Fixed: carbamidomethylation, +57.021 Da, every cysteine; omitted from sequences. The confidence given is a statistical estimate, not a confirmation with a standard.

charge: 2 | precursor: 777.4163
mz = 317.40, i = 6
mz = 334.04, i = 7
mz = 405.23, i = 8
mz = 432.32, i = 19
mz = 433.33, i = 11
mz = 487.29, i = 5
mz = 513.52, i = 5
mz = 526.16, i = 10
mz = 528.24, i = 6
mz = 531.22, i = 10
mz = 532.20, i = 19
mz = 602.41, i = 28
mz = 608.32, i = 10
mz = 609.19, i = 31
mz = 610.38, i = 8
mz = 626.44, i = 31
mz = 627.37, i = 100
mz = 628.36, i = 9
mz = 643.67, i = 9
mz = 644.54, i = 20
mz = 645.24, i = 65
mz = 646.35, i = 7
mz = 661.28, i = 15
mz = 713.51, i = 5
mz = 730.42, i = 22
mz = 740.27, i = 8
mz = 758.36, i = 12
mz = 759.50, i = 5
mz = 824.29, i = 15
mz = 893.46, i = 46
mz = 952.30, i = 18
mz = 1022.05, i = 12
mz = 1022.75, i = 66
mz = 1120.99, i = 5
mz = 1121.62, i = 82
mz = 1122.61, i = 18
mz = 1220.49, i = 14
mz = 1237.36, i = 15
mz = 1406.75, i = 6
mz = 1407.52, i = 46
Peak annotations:
- 317.40: y3
- 334.04: b3
- 405.23: a4
- 432.32: y4
- 531.22: y5
- 532.20: b5
- 602.41: y6
- 661.28: b6
- 730.42: y7
- 824.29: b7
- 893.46: y8
- 952.30: b8
- 1022.75: y9
- 1121.62: y10
- 1220.49: y11 or b11-NH3
- 1237.36: b11
- 1407.52: b13
Putative IDs:
* LGYVVEYQAVDGLK [confident]
PTMs: none; Monoisotopic mass: 1552.8137 Da; Precursor error: +2.8 ppm; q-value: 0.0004; Organism: Anaerotignum neopropionicum; Residues whose order the peaks leave open: L1-Y3, G12-L13

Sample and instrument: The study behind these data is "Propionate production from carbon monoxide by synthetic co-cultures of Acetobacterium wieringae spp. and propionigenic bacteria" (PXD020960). Organisms in this study: Acetobacterium wieringae and Anaerotignum neopropionicum DSM 3847. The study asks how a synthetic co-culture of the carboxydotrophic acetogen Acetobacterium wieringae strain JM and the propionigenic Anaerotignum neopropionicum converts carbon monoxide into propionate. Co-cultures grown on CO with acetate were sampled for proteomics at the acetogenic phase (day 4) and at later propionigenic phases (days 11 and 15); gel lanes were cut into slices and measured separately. Recorded for this sample: strain: Acetobacterium wieringae strain JM + Anaerotignum neopropionicum DSM 3847; material: cell pellet; treatment: carbon monoxide with 20 mM acetate; medium: basal medium with 1 mM formate, 0.1 g/L yeast extract, 20 mM acetate, CO/N2/CO2 (50:30:20) headspace; time: day 15; extract: SDS lysate, in-gel trypsin digest; fraction: gel slice 2. Digestion protease: trypsin. The peptide ions were fragmented by CID; the mass spectrometer was LTQ Orbitrap. The fragment scans are low resolution (about ±0.5 m/z).